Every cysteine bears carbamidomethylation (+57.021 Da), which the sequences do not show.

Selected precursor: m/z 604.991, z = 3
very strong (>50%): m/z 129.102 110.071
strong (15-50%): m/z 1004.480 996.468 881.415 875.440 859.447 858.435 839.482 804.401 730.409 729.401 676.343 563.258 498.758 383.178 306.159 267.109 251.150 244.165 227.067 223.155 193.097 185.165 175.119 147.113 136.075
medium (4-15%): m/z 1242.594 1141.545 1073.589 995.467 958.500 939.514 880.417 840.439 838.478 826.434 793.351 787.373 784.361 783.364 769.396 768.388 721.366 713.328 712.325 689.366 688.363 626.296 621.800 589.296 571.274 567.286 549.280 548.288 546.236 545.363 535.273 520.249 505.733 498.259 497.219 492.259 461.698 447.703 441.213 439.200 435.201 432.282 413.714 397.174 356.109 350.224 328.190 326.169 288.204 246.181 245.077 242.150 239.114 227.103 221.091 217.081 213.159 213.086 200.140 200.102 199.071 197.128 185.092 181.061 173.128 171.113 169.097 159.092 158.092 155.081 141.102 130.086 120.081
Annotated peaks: y1 +K 147.113, y2 +V 246.181, y3²⁺ +V 173.128, y4 +S 432.282, y5 +I 545.363, y11 1073.589, b2 +GY 221.091, y1-H2O 129.102, y1-NH3 130.086, y14-NH3²⁺ 689.366, b6-H2O²⁺ 326.169, b13-NH3²⁺ 626.296, a2 193.097, imm. H 110.071, imm. Y 136.075
Matches:
1. GYTPLHAAASNGQISVVK [0.90]
Formula: C80H129N23O25; Matched intensity: 24%; Bonds covered: 7 of 17; Source protein: Serine/threonine-protein phosphatase 6 regulatory ankyrin repeat subunit B (Ankrd44, B2RXR6); Taxon: Mus musculus; Measured neutral mass: 1811.951 Da; Stretches of unproven order: G1-Y2, T3-A7, A8-Q13

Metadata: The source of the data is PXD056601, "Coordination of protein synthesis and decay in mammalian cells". Sample origin: Mus musculus. The peptides come from proteins digested with trypsin. Instrument: Orbitrap Exploris 480, HCD.